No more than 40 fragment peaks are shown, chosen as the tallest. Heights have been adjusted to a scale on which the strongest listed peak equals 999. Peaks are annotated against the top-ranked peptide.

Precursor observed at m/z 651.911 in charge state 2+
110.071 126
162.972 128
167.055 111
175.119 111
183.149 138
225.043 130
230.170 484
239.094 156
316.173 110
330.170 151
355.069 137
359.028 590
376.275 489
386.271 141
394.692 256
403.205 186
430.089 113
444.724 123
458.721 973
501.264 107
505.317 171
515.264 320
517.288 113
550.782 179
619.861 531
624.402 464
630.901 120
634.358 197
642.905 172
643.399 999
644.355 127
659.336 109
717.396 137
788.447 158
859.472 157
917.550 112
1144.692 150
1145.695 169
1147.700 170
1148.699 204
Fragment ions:
m/z 230.170: whole tag
m/z 376.275: y1
m/z 386.271: b1
m/z 642.905: parent-H2O 2+
m/z 643.399: parent-NH3 2+
m/z 644.355: b3
m/z 917.550: y6
Assignment: (+229.16)-REEIAVK(+229.16) [about even]; alternatively (+229.16)-REEILGK(+229.16) [less likely]
Observed mass: 1301.807 Da

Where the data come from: The material is from Oceanidesulfovibrio marinus. Sample details: run type: fraction series; strain: CS1; material: cells. enzyme=trypsin. The measurements used Q Exactive Plus as the mass spectrometer and HCD for fragmentation.